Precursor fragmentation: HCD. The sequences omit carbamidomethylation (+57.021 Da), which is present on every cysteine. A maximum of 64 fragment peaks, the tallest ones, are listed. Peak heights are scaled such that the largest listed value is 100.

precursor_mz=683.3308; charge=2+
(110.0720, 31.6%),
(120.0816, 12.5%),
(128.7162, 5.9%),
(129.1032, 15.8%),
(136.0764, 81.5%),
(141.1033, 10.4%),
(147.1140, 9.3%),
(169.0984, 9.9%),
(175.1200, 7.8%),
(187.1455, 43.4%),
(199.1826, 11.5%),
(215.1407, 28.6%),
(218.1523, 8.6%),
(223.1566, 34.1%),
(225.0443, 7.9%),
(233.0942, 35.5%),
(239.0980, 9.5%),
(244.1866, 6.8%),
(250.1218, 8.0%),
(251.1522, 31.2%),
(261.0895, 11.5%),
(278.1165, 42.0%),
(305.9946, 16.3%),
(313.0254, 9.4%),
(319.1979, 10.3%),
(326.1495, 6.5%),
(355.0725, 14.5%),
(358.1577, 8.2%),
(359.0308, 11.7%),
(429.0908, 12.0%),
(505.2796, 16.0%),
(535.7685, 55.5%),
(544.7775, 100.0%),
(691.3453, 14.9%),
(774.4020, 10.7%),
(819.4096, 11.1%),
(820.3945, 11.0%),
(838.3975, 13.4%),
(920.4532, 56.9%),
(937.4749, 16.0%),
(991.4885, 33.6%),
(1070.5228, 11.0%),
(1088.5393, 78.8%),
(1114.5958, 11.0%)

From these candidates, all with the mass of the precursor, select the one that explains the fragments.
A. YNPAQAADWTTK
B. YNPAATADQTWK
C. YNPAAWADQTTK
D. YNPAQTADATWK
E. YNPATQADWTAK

E, which is YNPATQADWTAK.

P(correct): 99%
Annotation: [(129.1032, "y1-H2O"), (136.0764, "immonium Y"), (141.1033, "int. PA-CO"), (147.1140, "y1"), (169.0984, "int. PA"), (218.1523, "y2"), (250.1218, "a2"), (261.0895, "b2-NH3"), (278.1165, "b2"), (319.1979, "y3"), (505.2796, "y4"), (535.7685, "y10-H2O^2+"), (544.7775, "y10^2+"), (691.3453, "y6"), (819.4096, "y7"), (920.4532, "y8"), (991.4885, "y9"), (1070.5228, "y10-H2O"), (1088.5393, "y10")]